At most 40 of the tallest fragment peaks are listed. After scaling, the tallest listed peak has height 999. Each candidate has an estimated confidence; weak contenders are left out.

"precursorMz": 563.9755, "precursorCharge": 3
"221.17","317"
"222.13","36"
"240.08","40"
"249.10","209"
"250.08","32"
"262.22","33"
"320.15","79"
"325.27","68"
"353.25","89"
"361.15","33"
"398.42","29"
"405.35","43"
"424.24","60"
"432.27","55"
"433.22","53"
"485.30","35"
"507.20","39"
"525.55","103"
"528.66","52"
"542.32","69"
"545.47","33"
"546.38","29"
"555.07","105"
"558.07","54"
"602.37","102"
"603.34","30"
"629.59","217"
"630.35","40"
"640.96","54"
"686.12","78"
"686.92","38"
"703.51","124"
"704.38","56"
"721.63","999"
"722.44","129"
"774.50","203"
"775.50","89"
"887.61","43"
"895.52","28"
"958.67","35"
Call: TFAIPHGGGGPGVGPVAAK 90%
Molecular formula: C77H120N22O21
Intensity explained: 53%
Bond coverage: 7 of 18
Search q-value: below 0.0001
Order not shown by the fragments: T1-F2, P5-G10, P11-G12, P15-K19
Peak annotations:
m/z 485.30: y5+
m/z 542.32: y6+
m/z 398.42: y9++
m/z 629.59: y15++
m/z 721.63: y17++
m/z 249.10: b2+
m/z 320.15: b3+
m/z 895.52: b10+
m/z 525.55: b12++
m/z 221.17: a2+

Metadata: The sample was taken from Cutibacterium granulosum DSM 20700. Enzyme: trypsin. MS2 spectra: CID, acquired on Orbitrap Fusion Lumos. The fragment scans are low resolution (about ±0.5 m/z).